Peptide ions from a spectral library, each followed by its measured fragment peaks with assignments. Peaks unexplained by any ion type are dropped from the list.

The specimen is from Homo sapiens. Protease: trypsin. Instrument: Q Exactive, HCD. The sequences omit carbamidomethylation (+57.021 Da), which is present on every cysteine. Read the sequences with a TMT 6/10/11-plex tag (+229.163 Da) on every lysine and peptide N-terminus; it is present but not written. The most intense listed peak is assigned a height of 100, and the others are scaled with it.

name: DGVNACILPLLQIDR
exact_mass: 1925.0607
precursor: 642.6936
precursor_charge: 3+
masses: [133.043, 158.092, 175.119, 183.149, 186.087, 211.144, 230.170, 242.150, 273.119, 290.146, 324.228, 345.197, 355.234, 386.203, 402.218, 403.229, 427.758, 452.287, 473.292, 501.287, 531.289, 565.371, 587.337, 615.330, 644.372, 658.373, 680.396, 686.367, 757.457, 818.403, 829.374, 837.486, 846.398, 854.510, 931.485, 959.482, 967.594, 1072.565, 1080.681]
heights: [14, 6, 39, 24, 4, 25, 12, 12, 6, 4, 13, 8, 5, 4, 22, 5, 5, 12, 10, 38, 10, 6, 4, 64, 22, 13, 4, 44, 13, 28, 4, 7, 61, 100, 8, 13, 16, 3, 5]
ann: ["imm C(cam)", "y1-NH3", "y1", "internal LP-CO", "internal NA", "internal LP", "intact tag", "internal LQ", "y2-NH3", "y2", "internal ILP", "b1", "internal LLQ", "y3-NH3", "b2", "y3", "y7^2", "internal PLLQ", "a3", "b3", "y4", "internal PLLQI", "a4", "b4", "y5", "a5", "internal PLLQID", "b5", "y6", "a6", "b6-NH3", "y7-NH3", "b6", "y7", "a7", "b7", "y8", "b8", "y9"]
Estimated probability: 0.99

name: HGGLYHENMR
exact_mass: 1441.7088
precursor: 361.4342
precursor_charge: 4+
masses: [136.076, 158.092, 175.119, 184.118, 212.629, 226.082, 230.170, 239.113, 241.139, 244.093, 267.109, 273.135, 289.132, 297.681, 301.130, 306.159, 339.235, 343.655, 367.229, 403.175, 420.202, 424.250, 425.188, 481.272, 531.234, 549.245, 566.360, 594.355, 686.304, 729.428, 757.421, 849.367]
heights: [100, 17, 31, 70, 6, 5, 46, 3, 26, 4, 4, 4, 10, 3, 5, 17, 10, 35, 11, 6, 32, 4, 6, 56, 10, 54, 35, 66, 28, 5, 5, 5]
ann: ["imm Y", "y1-NH3", "y1", "b1^2", "b2^2", "internal EN-H2O", "intact tag", "internal HE-CO", "b3^2", "internal EN", "internal HE", "internal YH-CO", "y2-NH3", "b4^2", "internal YH", "y2", "a1", "y5^2", "b1", "y3-NH3", "y3", "b2", "y6^2", "b3", "y4-H2O", "y4", "a4", "b4", "y5", "a5", "b5", "y6"]
Estimated probability: 0.99

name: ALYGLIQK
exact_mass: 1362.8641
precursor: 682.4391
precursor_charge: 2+
masses: [136.076, 230.170, 273.212, 301.207, 334.176, 376.275, 386.296, 414.291, 447.259, 486.324, 487.306, 504.334, 549.361, 577.354, 617.419, 634.376, 673.923, 719.466, 730.503, 747.460, 787.524, 832.552, 860.544, 950.587, 988.605, 1063.671]
heights: [9, 100, 21, 54, 7, 43, 14, 40, 3, 3, 5, 31, 7, 20, 20, 31, 3, 14, 6, 36, 21, 3, 15, 18, 7, 9]
ann: ["imm Y", "intact tag", "a1", "b1", "internal LYG", "y1", "a2", "b2", "internal LYGL", "y2-H2O", "y2-NH3", "y2", "a3", "b3", "y3", "b4", "precursor-NH3^2", "a5", "y4", "b5", "y5", "a6", "b6", "y6", "b7", "y7"]
Estimated probability: 0.99

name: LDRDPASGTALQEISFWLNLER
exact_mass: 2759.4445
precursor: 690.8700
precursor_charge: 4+
masses: [120.081, 159.092, 175.119, 228.134, 230.171, 304.163, 334.156, 343.254, 421.189, 458.282, 531.289, 562.800, 571.805, 598.318, 607.324, 644.374, 663.866, 712.383, 727.895, 729.410, 792.415, 813.422, 830.450, 848.962, 883.473, 977.519, 1064.554, 1177.645, 1326.721]
heights: [49, 41, 28, 5, 45, 6, 6, 7, 6, 9, 22, 15, 40, 9, 100, 31, 52, 6, 51, 20, 46, 19, 36, 7, 6, 22, 37, 8, 7]
ann: ["imm F", "imm W", "y1", "internal LN", "intact tag", "y2", "internal FW", "b1", "internal SFW", "b2", "y4", "b9-H2O^2", "b9^2", "b10-H2O^2", "b10^2", "y5", "b11^2", "b4-NH3", "b12^2", "b4", "b13^2", "y6-NH3", "y6", "b14^2", "b15-H2O^2", "y7", "y8", "y9", "b11"]
Estimated probability: 0.99

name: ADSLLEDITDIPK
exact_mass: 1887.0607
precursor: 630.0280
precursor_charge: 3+
masses: [197.129, 201.124, 215.140, 217.083, 227.067, 229.119, 230.171, 237.168, 243.134, 245.077, 301.208, 312.157, 330.167, 340.151, 358.162, 376.276, 416.235, 473.330, 475.272, 503.268, 586.414, 588.359, 598.342, 616.352, 701.442, 729.436, 802.489, 830.486, 858.479, 955.504, 973.506, 1058.600, 1086.592, 1302.660]
heights: [1, 8, 2, 3, 4, 2, 24, 5, 3, 4, 3, 5, 3, 1, 6, 21, 12, 100, 1, 15, 7, 9, 4, 49, 7, 25, 5, 1, 12, 3, 50, 2, 1, 6]
ann: ["internal IT-H2O", "internal SL", "internal IT", "internal TD", "internal ED-H2O", "internal DI", "intact tag", "y2^2", "internal LE", "internal ED", "b1", "internal DIT-H2O", "internal DIT", "internal LED-H2O", "internal LED", "y1", "b2", "y2", "a3", "b3", "y3", "a4", "b4-H2O", "b4", "y4", "b5", "y5", "a6", "b6", "b7-H2O", "b7", "a8", "b8", "b10"]
Estimated probability: 0.99